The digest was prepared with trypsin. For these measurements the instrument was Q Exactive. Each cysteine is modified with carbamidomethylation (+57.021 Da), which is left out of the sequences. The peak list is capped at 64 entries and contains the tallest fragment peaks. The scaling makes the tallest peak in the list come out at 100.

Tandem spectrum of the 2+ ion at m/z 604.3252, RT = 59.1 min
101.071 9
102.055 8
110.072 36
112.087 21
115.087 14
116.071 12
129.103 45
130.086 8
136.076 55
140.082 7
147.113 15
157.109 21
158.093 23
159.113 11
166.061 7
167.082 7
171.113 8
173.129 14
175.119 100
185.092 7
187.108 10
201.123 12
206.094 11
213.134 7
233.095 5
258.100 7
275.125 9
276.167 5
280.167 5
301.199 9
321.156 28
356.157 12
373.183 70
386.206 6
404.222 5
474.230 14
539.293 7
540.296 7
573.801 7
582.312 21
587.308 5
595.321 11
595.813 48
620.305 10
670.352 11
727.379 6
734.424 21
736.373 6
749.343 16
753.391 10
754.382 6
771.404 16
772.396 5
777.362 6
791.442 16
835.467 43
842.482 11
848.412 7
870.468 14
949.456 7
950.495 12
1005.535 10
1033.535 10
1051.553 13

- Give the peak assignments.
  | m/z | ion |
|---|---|
| 112.09 | imm(R-NH3) |
| 136.08 | imm(Y) |
| 157.11 | y(1)-H2O |
| 158.09 | y(1)-NH3 |
| 173.13 | internal VT-CO |
| 175.12 | y(1) |
| 201.12 | internal VT |
| 321.16 | y(2)-NH3 |
| 356.16 | b(3)-NH3 |
| 373.18 | b(3) |
| 386.21 | b(7)++ |
| 474.23 | b(4) |
| 595.32 | parent-H2O++ |
| 595.81 | parent-NH3++ |
| 670.35 | b(6) |
| 734.42 | y(6) |
| 753.39 | b(7)-H2O |
| 754.38 | b(7)-NH3 |
| 771.40 | b(7) |
| 835.47 | y(7) |
| 870.47 | b(8) |
| 950.50 | y(8) |
| 1005.54 | a(9) |
| 1033.54 | b(9) |
| 1051.55 | y(9) |

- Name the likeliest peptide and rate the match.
  RTDTPVTVYR
How sure: almost certain, 99%
Close rivals: -

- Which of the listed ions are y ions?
  y1, y6, y7, y8 and y9.

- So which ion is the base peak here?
  Identity of m/z 175.119: y(1) - the last residue (R), charge 1+.

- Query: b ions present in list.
  b3, b4, b6, b7, b8 and b9.

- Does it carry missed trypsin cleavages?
  It contains 1, located after R1.